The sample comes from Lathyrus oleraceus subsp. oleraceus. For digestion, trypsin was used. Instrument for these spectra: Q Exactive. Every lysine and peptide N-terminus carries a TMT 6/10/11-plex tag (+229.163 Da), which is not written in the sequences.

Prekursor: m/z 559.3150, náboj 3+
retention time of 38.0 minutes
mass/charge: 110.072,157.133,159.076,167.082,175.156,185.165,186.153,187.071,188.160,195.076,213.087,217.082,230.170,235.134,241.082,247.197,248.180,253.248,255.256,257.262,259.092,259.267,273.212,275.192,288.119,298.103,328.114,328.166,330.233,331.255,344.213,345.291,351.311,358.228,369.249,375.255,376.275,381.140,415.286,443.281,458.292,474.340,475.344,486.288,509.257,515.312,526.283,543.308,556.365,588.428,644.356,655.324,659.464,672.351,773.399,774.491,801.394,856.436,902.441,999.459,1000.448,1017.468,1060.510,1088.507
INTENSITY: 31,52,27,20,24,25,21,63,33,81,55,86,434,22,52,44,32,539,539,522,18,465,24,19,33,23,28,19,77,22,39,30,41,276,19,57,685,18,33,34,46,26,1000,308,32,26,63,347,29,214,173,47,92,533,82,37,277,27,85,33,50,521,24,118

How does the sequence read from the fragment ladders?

Charge 3+ and m/z 559.3150 put the neutral mass of the precursor at 1674.923 Da.

y ions, from the C-terminus, starting at water plus a proton (19.018):
y1 376.275: +357.257 = K(+229.16)
y2 475.344: +99.069 = V
y3 588.428: +113.084 = L/I
y4 659.464: +71.036 = A
y5 774.491: +115.027 = D
Going from the last y ion to the whole peptide (MH+): 901.44 = a gap (residues unknown)

b ladder (N-terminus first), start = proton (1.007):
b1 358.228: +357.221 = Q with the terminal +229.16
b2 486.288: +128.060 = Q
b3 543.308: +57.020 = G
b4 672.351: +129.043 = E
b5 801.394: +129.043 = E
b6 902.441: +101.047 = T
b7 1017.468: +115.027 = D
b8 1088.507: +71.039 = A
From the last b ion up to MH+ less water: 569.41 = a gap (residues unknown)

Match = QQGEETDAIVK, mass (calc.) = 1674.919 Da. Telling L from I takes more than these masses.

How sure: confident
Peak identities: int. GE-CO = 159.076; int. GE = 187.071; int. TD = 217.082; whole tag = 230.170; int. EE-H2O = 241.082; int. EE = 259.092; int. TDA = 288.119; y4 2+ = 330.233; b1 = 358.228; y1 = 376.275; a2 = 458.292; y2 = 475.344; b2 = 486.288; a3 = 515.312; b3-NH3 = 526.283; b3 = 543.308; y3 = 588.428; a4 = 644.356; b4-NH3 = 655.324; y4 = 659.464; b4 = 672.351; a5 = 773.399; y5 = 774.491; b5 = 801.394; b6 = 902.441; b7-H2O = 999.459; b7-NH3 = 1000.448; b7 = 1017.468; a8 = 1060.510; b8 = 1088.507